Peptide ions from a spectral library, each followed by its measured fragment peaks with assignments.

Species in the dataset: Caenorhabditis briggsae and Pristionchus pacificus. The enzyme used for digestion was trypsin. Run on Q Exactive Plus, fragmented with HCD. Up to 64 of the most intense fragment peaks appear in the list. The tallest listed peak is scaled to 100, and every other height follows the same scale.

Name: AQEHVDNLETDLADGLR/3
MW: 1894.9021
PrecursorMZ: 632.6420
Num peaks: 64
136.076 9
143.118 5
147.113 7
171.149 34
173.128 8
175.119 16 y1
183.149 18
185.165 6
189.087 5
199.145 14
201.124 12
211.144 24
217.082 10
244.166 6
246.182 7
260.106 5
272.124 10
282.182 9
324.228 7
329.155 6
345.224 23 y3
395.266 7
397.675 5 b7(2+)
431.709 7
435.715 8
440.220 15
454.215 9 b8(2+)
460.252 23 y4
471.234 14
490.278 10
518.738 5 b9(2+)
527.776 8
531.289 48 y5
547.315 5
565.272 5 b5
576.302 100
600.661 5
605.305 6
617.770 5 b11-18(2+)
623.840 13
626.781 5 b11(2+)
634.313 5
641.889 11
644.374 24 y6
680.304 6 b6
726.885 31
733.365 16
759.401 25 y7
764.917 8
794.343 25 b7
819.985 6
837.363 5
860.449 42 y8
870.421 29
907.427 26 b8
941.459 25
971.478 6 y9-18
989.486 8 y9
1036.471 12 b9
1053.423 5
1054.555 18
1151.594 11
1252.536 7 b11
1282.775 7
Estimated confidence: 99%

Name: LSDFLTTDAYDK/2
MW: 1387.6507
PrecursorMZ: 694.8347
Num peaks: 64
102.056 5
110.072 11
119.082 9
120.081 48 imm. F
125.108 5
129.103 20 y1-18
130.087 10 y1-17
136.076 43 imm. Y
147.113 29 y1
155.118 6
159.092 5
167.020 4
173.129 47 a2
175.119 8
183.113 7 b2-18
185.092 6
187.144 9 internal LT-28
201.124 44 b2
215.140 5 internal LT
226.118 5
233.164 7 internal FL-28
235.108 18 internal AY
244.129 5 y2-18
261.160 6 internal FL
262.140 13 y2
263.103 12 internal DF
283.144 40
298.140 31 b3-18
300.119 7
311.140 7
316.150 51 b3
350.135 22 internal SDF
376.187 5 internal DFL
425.203 12 y3
435.225 34 a4
459.227 6
463.219 23 b4
496.242 17 y4
530.768 6
531.276 5
539.775 31
548.311 10 a5
576.307 7 b5
598.266 6
611.267 13 y5
663.292 5
704.390 5
712.315 30 y6
795.353 5 y7-18
803.466 5
813.363 100 y7
910.858 7
911.344 6
916.550 6
926.448 58 y8
928.441 5
932.432 9
981.491 6
1015.608 5
1073.517 21 y9
1078.542 22
1188.545 38 y10
1257.544 5
1275.574 29 y11
Estimated confidence: 99%

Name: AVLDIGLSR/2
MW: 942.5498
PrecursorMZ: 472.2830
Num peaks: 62
69.071 1
70.066 5
72.082 28 imm. V
73.371 1
73.375 2
84.082 2
85.935 2
85.941 3
86.052 1
86.097 67 imm. L/I
96.464 2
96.470 1
99.045 3
102.056 1
102.092 1
110.072 1
120.081 3
129.102 2
136.076 8
143.028 2
143.118 100 a2
147.113 1
171.113 73 b2
175.119 5 y1
177.003 4
183.113 2 internal LS-18
185.165 4 internal VL-28
187.144 2
197.129 1
201.123 6 internal LS
213.160 3 internal VL
215.140 1
226.804 1
227.176 1
229.119 11 internal LD
233.629 1
239.175 4
245.125 1 y2-17
262.152 3 y2
273.175 3 y5(2+)
284.198 5 b3
286.141 1 internal DIG
299.139 2
300.155 2
328.188 2 internal VLD
342.203 2 internal LDI
375.236 5 y3
387.231 2 y7(2+)
399.224 10 b4
432.257 35 y4
432.318 1
442.196 1
442.258 1
466.251 2
484.311 1
537.289 2
545.341 38 y5
545.427 1
652.316 1
660.253 1
660.368 46 y6
773.452 65 y7
Estimated confidence: 99%

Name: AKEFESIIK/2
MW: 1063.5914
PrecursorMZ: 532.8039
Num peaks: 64
74.061 3
84.081 10 imm. K-17
86.097 36 imm. L/I
96.165 2
96.467 1
102.055 2 imm. E
120.081 3 imm. F
129.102 100 y1-18
129.110 2
130.087 7 y1-17
136.076 3
143.118 2
144.066 5
147.113 20 y1
155.118 3
171.077 2
171.113 3
173.129 2 internal SI-28
175.119 4
183.112 4 b2-17
187.144 2
189.087 14 internal ES-28
199.072 2 internal ES-18
199.181 2
200.140 22 b2
201.124 2 internal SI
210.025 2
215.139 2
217.082 14 internal ES
228.098 2
240.134 2
260.197 7 y2
262.151 5
284.161 2
286.141 3
310.185 3
311.171 3 b3-18
312.155 10 b3-17
329.183 7 b3
330.166 4 internal ESI
375.235 12
409.216 2
412.752 2
452.748 3
460.315 4 y4
472.289 2
488.768 2 y8-17(2+)
497.285 13 y8(2+)
506.276 18
523.799 3 p-18(2+)
536.284 2
571.354 2
588.266 2 b5-17
589.356 3 y5
619.360 16
649.365 2
736.424 14 y6
750.418 2
787.399 1 b7-18
805.407 3 b7
835.435 4
847.456 5 y7-18
865.467 36 y7
918.491 2 b8
Estimated confidence: 99%

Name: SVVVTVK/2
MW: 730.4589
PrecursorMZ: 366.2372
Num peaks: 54
60.045 5 a1
60.597 2
67.616 6
67.620 3
69.071 2
70.066 2
72.082 19 imm. V
84.082 3 imm. K-17
86.097 62
87.056 3
96.464 1
96.469 1
104.053 2
114.092 3
120.081 3
129.102 5 y1-18
130.086 3 y1-17
141.102 1
142.123 5
147.113 10 y1
155.117 1
159.113 100 a2
171.149 4 internal VV-28
173.129 2 internal VT-28
175.119 8
187.108 30 b2
187.144 12
197.129 5
199.144 3 internal VV
201.124 10 internal VT
215.139 7 y4-17(2+)
225.123 1
246.181 5 y2
273.187 2 y5(2+)
282.181 4 internal VVT-18
286.177 2 b3
290.146 12
300.192 6 internal VVT
331.234 3
347.229 12 y3
371.266 1
381.251 4
399.263 1 internal VVVT
402.272 1
405.172 4
432.282 1
446.298 10 y4
489.302 2
503.293 5
518.257 14
527.357 1 y5-18
545.366 46 y5
619.305 17
629.284 1
Estimated confidence: 95%

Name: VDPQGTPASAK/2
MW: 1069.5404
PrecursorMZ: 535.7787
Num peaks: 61
74.061 2 imm. T
84.045 1 imm. Q-17
84.082 3 imm. K-17
86.060 1
86.097 2
91.058 1
96.468 2
101.072 3 imm. Q
110.072 2
115.087 3
120.081 3
129.066 1
129.103 4 y1-18
136.076 2
145.097 1
147.113 4 y1
149.045 2
167.055 13
169.097 2 internal PA
175.119 2
187.108 5 a2
198.124 2 internal PQ-28
215.103 6 b2
218.152 1 y2
219.150 3
223.065 2
226.118 13 internal PQ
239.095 5
246.127 3
281.052 2
283.142 1 internal PQG
297.082 2
299.062 45
305.184 1 y3
343.168 2
344.976 1
359.028 6
371.199 1 y8-18(2+)
384.188 1 internal PQGT
409.705 1
415.037 13
419.728 4 y9-18(2+)
420.218 11 y9-17(2+)
428.730 100 y9(2+)
446.202 1
457.555 1
473.272 5 y5
477.239 1 y10-18(2+)
486.244 4 y10(2+)
503.109 5
504.250 2
519.137 1
526.249 1
527.259 1 p-17(2+)
545.266 2
574.317 1 y6
631.341 16 y7
742.376 2 y8-17
759.399 5 y8
826.339 1
856.450 7 y9
Estimated confidence: 99%